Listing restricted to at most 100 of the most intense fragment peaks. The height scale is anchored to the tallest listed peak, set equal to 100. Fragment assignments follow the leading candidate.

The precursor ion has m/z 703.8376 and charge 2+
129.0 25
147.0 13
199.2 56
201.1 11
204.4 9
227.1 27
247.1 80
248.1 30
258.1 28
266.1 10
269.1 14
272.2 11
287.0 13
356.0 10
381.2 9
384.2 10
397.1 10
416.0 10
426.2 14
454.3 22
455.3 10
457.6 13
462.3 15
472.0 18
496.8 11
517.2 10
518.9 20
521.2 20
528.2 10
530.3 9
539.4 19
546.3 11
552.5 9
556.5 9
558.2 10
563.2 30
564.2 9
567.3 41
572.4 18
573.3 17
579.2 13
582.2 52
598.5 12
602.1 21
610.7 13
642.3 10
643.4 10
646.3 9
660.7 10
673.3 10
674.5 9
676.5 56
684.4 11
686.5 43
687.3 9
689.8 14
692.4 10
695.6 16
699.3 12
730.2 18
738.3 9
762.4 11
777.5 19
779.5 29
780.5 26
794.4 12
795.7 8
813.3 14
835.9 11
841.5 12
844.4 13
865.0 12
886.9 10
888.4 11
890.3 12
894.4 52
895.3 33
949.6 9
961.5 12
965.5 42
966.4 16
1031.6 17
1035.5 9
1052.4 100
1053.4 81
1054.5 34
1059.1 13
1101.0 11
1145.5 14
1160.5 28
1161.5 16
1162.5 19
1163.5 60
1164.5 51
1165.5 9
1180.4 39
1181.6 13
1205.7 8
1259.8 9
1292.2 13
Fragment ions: y1 +K at 147.0, y4 +GEE at 462.3, y5 +T at 563.2, y6 +E at 692.4, y8 +DS at 894.4, y9 +A at 965.5, y10 +S at 1052.4, y11 +Q at 1180.4, b2 +LL at 227.1, b8 at 844.4, y1-H2O at 129.0, y2-H2O at 258.1, a2 at 199.2, y5 M+1 at 564.2, y8 M+1 at 895.3, y9 M+1 at 966.4, y10 M+1 at 1053.4, y11 M+1 at 1181.6
Candidates, best first:
1. LLQSADSETGEEK	firm
Mods: none
Calculated monoisotopic mass: 1405.6573 Da
Explained intensity: 30%
Backbone bonds with an ion: 8 of 12
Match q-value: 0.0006
Observed mass: 1405.661 Da
Order not shown by the fragments: D6-S7, G10-E12

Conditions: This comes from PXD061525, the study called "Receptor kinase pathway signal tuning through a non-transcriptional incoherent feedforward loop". This one is from Arabidopsis thaliana. Recorded for this sample: treatment: CLE45 peptide; material: roots; dose: 20 nM; time: 3 h treatment; extract: anti-GFP immunoprecipitate, gel lane 15-250 kDa. Digestion of the proteins employed trypsin. Measurements were performed with Orbitrap Fusion as the instrument. Low-resolution MS/MS; allow 0.5 m/z on fragment masses.